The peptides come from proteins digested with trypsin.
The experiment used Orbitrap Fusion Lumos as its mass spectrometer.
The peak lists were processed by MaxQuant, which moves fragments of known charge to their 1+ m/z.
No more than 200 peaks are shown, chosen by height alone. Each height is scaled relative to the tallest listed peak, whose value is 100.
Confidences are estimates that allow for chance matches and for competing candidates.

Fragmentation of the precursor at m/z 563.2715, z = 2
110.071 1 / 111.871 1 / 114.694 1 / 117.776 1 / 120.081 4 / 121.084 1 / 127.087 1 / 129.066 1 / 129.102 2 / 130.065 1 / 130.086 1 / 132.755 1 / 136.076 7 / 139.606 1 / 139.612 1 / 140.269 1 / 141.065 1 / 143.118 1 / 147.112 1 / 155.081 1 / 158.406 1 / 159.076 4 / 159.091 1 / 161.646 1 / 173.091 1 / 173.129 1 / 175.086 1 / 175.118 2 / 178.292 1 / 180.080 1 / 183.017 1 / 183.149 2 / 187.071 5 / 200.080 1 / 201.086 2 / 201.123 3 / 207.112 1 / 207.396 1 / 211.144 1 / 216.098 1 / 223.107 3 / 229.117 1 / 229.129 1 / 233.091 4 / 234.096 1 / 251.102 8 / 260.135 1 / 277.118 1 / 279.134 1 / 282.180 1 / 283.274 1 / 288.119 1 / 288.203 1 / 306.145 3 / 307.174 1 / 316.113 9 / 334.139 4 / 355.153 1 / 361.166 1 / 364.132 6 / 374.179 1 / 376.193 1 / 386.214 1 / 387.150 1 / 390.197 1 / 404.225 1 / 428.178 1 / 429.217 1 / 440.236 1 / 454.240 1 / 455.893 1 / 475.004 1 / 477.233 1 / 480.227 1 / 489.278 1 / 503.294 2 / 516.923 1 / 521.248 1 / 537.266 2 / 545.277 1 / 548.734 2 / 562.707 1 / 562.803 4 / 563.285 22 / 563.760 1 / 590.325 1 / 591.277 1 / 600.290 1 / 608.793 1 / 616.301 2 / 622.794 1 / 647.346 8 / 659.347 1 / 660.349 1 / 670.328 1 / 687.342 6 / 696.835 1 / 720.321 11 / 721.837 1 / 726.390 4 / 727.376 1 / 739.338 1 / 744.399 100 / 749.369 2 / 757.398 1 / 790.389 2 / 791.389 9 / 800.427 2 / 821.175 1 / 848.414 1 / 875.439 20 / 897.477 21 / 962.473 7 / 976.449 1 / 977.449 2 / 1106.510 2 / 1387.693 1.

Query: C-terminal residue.
Arginine (R)

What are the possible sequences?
{"YSMPGTLNSR": 0.99}

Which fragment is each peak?
127.087 -> int(PG-CO) | 136.076 -> imm Y | 141.065 -> int(GT-H2O) | 155.081 -> int(PG) | 159.076 -> int(GT) | 175.118 -> y1 | 223.107 -> a2 | 233.091 -> b2-H2O | 234.096 -> b2-H2O iso1 | 251.102 -> b2 | 364.132 -> b3-H2O | 376.193 -> y3 | 429.217 -> y8-H2O^2 | 489.278 -> y4 | 590.325 -> y5 | 647.346 -> y6 | 726.390 -> y7-H2O | 727.376 -> y7-NH3 | 744.399 -> y7 | 875.439 -> y8 | 962.473 -> y9

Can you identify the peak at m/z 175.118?
m/z 175.118: y1, the last residue (R), charge 1+.

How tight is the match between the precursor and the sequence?
A theoretical m/z of 563.2715 puts the error at 0.0 ppm.